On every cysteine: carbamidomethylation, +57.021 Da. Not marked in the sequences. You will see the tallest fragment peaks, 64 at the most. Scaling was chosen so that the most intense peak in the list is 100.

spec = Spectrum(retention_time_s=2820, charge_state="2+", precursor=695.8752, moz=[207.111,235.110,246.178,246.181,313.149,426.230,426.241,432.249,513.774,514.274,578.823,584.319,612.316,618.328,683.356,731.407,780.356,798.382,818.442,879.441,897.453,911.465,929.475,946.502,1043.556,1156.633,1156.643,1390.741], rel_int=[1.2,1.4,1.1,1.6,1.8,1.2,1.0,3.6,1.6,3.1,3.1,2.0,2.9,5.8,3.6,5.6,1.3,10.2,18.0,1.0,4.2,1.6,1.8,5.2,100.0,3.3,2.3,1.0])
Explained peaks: y(9) at 1043.556, y(7) at 818.442, y(5) at 618.328, y(6) at 731.407, y(8) at 946.502, y(4) at 432.249, PQSLWA internal at 683.356, y(10) at 1156.633, y(10)++ at 578.823, PQSLW internal at 612.316, y(8)-NH3 at 929.475, PQS internal at 313.149, y(9)-NH3++ at 513.774, y(2) at 246.181, b(2) at 235.110, a(2) at 207.111, precursor at 1390.741
Proposed peptide: AYIPQSLWADVK
Probability correct: 99%
Mods: none; Bonds covered: 8 of 11; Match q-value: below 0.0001; Protein: L-glutamate gamma-semialdehyde dehydrogenase (pruA, A0A3M7TFQ5); Protein positions: 333-344; Organism: Chryseobacterium nematophagum; Precursor neutral mass: 1389.736 Da

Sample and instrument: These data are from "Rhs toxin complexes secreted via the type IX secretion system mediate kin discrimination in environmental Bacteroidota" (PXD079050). The sample analysed here came from Chryseobacterium nematophagum. Experimental condition: material: culture supernatant (secreted proteins); time: overnight culture; extract: TCA precipitation. Cleaved with trypsin. The spectra were recorded on timsTOF HT.